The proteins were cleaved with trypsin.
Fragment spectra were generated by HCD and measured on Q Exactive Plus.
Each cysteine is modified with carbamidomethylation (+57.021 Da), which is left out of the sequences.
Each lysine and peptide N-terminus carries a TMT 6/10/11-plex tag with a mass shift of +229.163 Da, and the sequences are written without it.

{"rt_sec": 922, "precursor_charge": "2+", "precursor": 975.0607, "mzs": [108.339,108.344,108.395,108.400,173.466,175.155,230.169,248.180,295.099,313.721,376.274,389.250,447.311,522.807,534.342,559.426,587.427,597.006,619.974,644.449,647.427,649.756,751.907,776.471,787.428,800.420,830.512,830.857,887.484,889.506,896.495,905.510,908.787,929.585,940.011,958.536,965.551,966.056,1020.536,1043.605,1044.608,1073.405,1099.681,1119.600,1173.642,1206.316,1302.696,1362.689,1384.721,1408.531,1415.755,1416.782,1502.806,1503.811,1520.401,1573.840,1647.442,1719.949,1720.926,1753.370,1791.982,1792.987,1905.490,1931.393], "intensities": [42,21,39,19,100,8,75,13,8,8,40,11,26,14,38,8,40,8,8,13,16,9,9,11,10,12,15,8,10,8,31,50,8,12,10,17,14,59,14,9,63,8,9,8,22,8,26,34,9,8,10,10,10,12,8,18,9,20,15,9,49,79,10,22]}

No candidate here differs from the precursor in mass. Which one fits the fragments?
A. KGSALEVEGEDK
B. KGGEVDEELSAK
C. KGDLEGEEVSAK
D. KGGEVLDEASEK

Answer: B (KGGEVDEELSAK).

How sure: 99%
Peaks accounted for:
| m/z | ion |
|---|---|
| 376.27 | y1 |
| 447.31 | y2 |
| 534.34 | y3 |
| 647.43 | y4 |
| 776.47 | y5 |
| 905.51 | y6 |
| 1020.54 | y7 |
| 1119.60 | y8 |
| 1362.69 | y11 |
| 587.43 | b1 |
| 644.45 | b2 |
| 830.51 | b4 |
| 929.59 | b5 |
| 1044.61 | b6 |
| 522.81 | b6^2+ |
| 1173.64 | b7 |
| 1302.70 | b8 |
| 1502.81 | b10 |
| 751.91 | b10^2+ |
| 1573.84 | b11 |
| 787.43 | b11^2+ |
| 559.43 | a1 |
| 966.06 | prec-H2O^2+ |
| 230.17 | tag ion |
| 1503.81 | b10 isotope |